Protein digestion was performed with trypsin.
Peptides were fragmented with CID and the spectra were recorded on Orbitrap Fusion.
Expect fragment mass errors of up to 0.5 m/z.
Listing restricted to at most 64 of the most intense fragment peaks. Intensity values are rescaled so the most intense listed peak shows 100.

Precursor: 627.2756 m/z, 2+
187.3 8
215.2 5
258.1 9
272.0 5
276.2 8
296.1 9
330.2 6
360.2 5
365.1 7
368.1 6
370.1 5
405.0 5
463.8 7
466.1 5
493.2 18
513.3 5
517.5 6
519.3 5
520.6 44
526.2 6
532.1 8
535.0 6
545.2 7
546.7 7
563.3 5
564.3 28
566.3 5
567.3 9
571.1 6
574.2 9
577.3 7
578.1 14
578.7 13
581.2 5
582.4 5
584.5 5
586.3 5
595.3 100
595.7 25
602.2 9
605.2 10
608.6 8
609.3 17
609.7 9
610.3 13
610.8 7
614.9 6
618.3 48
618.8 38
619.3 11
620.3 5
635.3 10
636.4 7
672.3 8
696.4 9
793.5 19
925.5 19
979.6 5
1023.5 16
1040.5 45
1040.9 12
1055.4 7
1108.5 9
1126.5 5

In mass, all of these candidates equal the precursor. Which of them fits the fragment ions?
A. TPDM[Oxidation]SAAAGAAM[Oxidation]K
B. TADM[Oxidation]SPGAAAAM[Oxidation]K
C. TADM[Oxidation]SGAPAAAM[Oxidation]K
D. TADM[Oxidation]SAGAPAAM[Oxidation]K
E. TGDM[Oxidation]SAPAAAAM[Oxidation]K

TPDM[Oxidation]SAAAGAAM[Oxidation]K (A).

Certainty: firm, 98%
Annotation:
ion	m/z
y3	365.1
y5	493.2
y6	564.3
y7	635.3
y9	793.5
y11	1055.4
y2-H2O	276.2
b3-H2O	296.1
b7-H2O	672.3
p-H2O^2+	618.3